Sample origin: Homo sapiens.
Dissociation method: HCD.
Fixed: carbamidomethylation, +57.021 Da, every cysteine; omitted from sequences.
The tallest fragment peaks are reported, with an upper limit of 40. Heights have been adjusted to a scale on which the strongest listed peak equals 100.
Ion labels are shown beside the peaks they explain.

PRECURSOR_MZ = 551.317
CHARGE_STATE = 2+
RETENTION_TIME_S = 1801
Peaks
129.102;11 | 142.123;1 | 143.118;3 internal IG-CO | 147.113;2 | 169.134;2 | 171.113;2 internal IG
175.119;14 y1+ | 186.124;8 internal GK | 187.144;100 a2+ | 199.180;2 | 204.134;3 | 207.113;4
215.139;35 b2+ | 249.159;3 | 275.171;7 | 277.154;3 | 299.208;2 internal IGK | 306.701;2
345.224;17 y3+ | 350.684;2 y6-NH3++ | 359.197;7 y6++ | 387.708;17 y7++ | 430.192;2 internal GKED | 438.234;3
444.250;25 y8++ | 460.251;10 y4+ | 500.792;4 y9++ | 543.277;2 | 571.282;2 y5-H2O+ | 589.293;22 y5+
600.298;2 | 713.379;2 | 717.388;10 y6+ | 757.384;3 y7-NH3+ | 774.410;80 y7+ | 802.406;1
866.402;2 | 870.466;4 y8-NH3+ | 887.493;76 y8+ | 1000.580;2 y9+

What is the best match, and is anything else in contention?
TIIGKEDAVR
Confidence: near certain
Lower-ranked matches: none